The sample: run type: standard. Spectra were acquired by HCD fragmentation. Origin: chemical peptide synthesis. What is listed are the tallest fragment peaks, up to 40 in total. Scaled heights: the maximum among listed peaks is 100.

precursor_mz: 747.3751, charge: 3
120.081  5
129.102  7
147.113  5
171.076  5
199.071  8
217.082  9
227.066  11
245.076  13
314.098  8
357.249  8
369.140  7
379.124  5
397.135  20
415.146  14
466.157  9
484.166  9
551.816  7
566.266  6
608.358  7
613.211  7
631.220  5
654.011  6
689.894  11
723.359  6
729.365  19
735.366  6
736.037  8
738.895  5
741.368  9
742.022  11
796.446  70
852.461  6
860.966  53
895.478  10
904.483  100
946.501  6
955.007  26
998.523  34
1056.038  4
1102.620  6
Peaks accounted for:
mz,ion
147.113,y1
357.249,y3
1102.620,y9
551.816,y9^2+
608.358,y10^2+
689.894,y11^2+
796.446,y13^2+
860.966,y14^2+
904.483,y15^2+
955.007,y16^2+
998.523,y17^2+
1056.038,y18^2+
245.076,b2
129.102,y1-H2O
852.461,y14-NH3^2+
895.478,y15-H2O^2+
946.501,y16-NH3^2+
227.066,b2-H2O
314.098,b3-H2O
415.146,b4-H2O
631.220,b6-H2O
217.082,a2
741.368,prec-H2O^3+
Shortlist:
1) EDSTSEVNYIIERPSYPLK [high]
Calculated mass: 2239.1008 Da | Precursor mass error: +1.2 ppm | Cleavages seen: 11 of 18